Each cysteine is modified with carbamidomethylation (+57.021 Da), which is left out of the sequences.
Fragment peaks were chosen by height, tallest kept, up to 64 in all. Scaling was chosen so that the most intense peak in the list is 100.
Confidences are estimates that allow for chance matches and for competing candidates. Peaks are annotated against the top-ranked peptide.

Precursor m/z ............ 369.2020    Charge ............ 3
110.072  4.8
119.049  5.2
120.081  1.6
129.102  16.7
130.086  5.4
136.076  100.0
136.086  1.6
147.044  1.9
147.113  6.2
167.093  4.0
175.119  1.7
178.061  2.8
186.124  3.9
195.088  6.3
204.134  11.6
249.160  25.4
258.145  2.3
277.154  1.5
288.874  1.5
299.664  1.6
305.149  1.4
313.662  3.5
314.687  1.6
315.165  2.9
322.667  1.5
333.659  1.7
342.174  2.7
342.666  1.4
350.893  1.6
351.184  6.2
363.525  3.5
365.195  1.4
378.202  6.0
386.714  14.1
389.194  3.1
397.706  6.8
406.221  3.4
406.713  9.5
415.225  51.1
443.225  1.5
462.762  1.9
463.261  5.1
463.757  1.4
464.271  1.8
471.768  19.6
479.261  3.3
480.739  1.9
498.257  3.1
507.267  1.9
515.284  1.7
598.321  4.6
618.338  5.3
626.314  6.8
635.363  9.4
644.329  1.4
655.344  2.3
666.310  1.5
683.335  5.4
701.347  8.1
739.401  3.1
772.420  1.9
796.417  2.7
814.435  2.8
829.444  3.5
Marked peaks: [(147.113, "y1 +K"), (204.134, "y2 +G"), (479.261, "y4 +FQ"), (635.363, "y5 +R"), (772.420, "y6 +H"), (386.714, "y6^2+"), (258.145, "y6^3+"), (829.444, "y7 +G"), (415.225, "y7^2+"), (471.768, "y8^2+ +L"), (277.154, "b2 +YL"), (129.102, "y1-H2O"), (130.086, "y1-NH3"), (186.124, "y2-H2O"), (315.165, "y3-NH3"), (618.338, "y5-NH3"), (378.202, "y6-NH3^2+"), (406.713, "y7-NH3^2+"), (443.225, "b7-NH3^2+"), (249.160, "a2"), (363.525, "parent-NH3^3+"), (167.093, "internal GH-CO"), (195.088, "internal GH"), (351.184, "internal GHR"), (464.271, "internal LGHR"), (498.257, "internal GHRF"), (110.072, "H immonium"), (120.081, "F immonium"), (136.076, "Y immonium")]
Peptide: YLGHRFQGK, 0.99
Calculated mass: 1104.5829 Da
Precursor mass error: +1.2 ppm
Cleavages seen: 7 of 8

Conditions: Recorded for this sample: run type: standard; material: synthetic tryptic peptide pool. Run on Orbitrap Fusion ETD, fragmented with HCD. The sample consists of synthetic peptides.